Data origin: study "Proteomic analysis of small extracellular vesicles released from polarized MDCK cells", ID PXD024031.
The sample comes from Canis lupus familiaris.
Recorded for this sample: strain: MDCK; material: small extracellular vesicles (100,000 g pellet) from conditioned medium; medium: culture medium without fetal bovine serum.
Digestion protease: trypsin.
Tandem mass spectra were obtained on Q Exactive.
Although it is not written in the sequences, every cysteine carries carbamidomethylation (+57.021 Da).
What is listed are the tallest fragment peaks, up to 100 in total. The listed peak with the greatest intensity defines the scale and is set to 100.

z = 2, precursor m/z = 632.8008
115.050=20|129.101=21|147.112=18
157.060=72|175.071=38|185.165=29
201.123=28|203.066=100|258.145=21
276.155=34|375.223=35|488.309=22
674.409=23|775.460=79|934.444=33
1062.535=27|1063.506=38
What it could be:
* SDDGDTSVIVEK (confidence 99%)
Modifications: none; Formula: C51H85N13O24; Monoisotopic mass: 1263.5830 Da; Mass error: +3.2 ppm; Bonds covered: 7 of 11; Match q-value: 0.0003
Assignments:
y1-H2O 129.101
y1 147.112
a2 175.071
b2 203.066
y2-H2O 258.145
y2 276.155
y3 375.223
y4 488.309
y6 674.409
y7 775.460
y10 1062.535